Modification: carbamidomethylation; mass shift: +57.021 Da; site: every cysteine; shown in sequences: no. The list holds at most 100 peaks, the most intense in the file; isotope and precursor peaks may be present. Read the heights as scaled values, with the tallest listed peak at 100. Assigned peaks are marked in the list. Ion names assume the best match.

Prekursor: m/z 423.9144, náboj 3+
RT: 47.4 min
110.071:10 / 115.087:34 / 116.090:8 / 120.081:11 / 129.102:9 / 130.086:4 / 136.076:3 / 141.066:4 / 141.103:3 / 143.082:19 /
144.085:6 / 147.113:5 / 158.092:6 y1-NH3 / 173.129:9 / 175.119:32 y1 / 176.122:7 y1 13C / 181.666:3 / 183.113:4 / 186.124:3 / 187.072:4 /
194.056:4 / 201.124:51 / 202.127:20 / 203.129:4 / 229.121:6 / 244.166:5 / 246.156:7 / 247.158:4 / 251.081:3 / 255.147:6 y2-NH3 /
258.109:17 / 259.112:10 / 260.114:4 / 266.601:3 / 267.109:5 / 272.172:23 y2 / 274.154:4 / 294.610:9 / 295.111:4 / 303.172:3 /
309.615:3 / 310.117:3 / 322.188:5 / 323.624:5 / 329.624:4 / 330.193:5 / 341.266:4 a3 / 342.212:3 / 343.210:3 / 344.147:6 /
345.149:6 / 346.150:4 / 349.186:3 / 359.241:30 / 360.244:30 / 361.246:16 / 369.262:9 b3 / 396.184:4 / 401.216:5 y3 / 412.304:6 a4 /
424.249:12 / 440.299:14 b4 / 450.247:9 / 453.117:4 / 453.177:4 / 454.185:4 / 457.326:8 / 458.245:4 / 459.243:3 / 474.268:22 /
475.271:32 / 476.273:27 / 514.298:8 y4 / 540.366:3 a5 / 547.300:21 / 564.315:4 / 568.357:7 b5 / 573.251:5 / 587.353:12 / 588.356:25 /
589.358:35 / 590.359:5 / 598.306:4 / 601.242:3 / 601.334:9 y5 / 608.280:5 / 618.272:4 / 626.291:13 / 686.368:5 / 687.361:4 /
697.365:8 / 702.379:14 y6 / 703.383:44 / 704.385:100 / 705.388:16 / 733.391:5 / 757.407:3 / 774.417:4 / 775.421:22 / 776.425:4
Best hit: RLVAQTSLEPR 0.99
Elemental formula: C54H96N18O17 | Monoisotopic mass: 1268.7201 Da | Mass error: +1.0 ppm | Matched intensity: 14% | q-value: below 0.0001 | From protein: Delta-aminolevulinic acid dehydratase (hemB, P9WMP5) | Organism: Mycobacterium tuberculosis | Observed mass: 1268.721 Da

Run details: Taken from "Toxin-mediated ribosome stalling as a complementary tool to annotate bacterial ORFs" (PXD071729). The sample comes from Mycobacterium tuberculosis H37Rv. Proteins were proteolysed with trypsin. MS used: Orbitrap Eclipse.